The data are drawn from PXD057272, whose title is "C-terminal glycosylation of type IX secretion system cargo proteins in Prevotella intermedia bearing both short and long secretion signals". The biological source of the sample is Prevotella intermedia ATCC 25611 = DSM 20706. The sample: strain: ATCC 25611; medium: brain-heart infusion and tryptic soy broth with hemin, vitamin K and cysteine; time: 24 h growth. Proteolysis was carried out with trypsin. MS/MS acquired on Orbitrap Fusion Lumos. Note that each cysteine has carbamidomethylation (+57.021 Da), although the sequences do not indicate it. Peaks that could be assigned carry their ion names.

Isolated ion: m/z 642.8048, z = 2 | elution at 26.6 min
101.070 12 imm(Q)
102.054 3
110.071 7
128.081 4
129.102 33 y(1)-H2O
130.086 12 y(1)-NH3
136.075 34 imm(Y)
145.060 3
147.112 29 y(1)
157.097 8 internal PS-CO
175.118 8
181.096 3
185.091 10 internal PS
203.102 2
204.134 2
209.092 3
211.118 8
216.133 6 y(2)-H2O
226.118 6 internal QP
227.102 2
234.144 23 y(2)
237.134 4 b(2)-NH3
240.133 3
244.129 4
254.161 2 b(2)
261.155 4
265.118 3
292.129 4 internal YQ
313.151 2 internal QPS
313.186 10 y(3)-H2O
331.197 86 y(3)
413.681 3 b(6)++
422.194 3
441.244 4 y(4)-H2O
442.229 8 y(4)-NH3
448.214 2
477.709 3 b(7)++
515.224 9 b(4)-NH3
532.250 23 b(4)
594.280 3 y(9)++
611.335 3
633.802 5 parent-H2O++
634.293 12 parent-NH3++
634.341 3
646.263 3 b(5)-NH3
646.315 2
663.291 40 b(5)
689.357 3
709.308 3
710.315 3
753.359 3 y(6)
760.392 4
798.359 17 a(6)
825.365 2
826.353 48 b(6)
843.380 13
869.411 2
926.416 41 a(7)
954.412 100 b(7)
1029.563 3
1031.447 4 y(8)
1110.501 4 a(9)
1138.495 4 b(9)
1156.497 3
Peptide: [+26.0157]-ARYDMYQPSK 90%
PTMs: an acetaldehyde adduct on the N-terminus
Theoretical neutral mass: 1283.5969 Da
Intensity explained: 85%
Cleavages seen: 8 of 9